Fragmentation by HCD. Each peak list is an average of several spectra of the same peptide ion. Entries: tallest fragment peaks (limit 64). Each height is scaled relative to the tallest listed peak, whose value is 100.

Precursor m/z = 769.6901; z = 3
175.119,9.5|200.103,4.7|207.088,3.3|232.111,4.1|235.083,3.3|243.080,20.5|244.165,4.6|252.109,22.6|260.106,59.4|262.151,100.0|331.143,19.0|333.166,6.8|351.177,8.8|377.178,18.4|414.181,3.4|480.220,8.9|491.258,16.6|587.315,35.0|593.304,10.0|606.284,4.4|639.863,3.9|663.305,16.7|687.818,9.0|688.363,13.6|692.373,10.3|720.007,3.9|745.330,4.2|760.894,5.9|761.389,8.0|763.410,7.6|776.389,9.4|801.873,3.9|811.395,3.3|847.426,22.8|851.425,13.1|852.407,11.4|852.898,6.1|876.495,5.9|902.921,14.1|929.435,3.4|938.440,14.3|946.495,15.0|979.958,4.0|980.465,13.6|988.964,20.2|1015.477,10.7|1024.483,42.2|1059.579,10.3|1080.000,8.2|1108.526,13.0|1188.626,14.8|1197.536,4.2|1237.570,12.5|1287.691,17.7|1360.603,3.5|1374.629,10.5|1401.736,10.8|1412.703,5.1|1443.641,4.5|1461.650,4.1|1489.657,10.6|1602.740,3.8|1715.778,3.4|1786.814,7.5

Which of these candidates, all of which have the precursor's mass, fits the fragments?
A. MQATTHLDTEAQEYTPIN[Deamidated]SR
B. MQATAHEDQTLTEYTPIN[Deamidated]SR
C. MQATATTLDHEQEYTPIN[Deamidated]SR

Choose C, MQATATTLDHEQEYTPIN[Deamidated]SR. How many b and y ions does each candidate match? 13 for A, 13 for B and 21 for C.

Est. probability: 99%
Peak assignments: 175.119: y1+ | 262.151: y2+ | 377.178: y3+ | 587.315: y5+ | 688.363: y6+ | 851.425: y7+ | 980.465: y8+ | 1108.526: y9+ | 1237.570: y10+ | 1374.629: y11+ | 687.818: y11++ | 1489.657: y12+ | 745.330: y12++ | 1602.740: y13+ | 801.873: y13++ | 902.921: y15++ | 938.440: y16++ | 988.964: y17++ | 1024.483: y18++ | 260.106: b2+ | 331.143: b3+ | 1786.814: y15-H2O+ | 929.435: y16-H2O++ | 979.958: y17-H2O++ | 1015.477: y18-H2O++ | 1080.000: y19-NH3++ | 243.080: b2-NH3+ | 414.181: b4-H2O+ | 232.111: a2+ | 200.103: internal-QA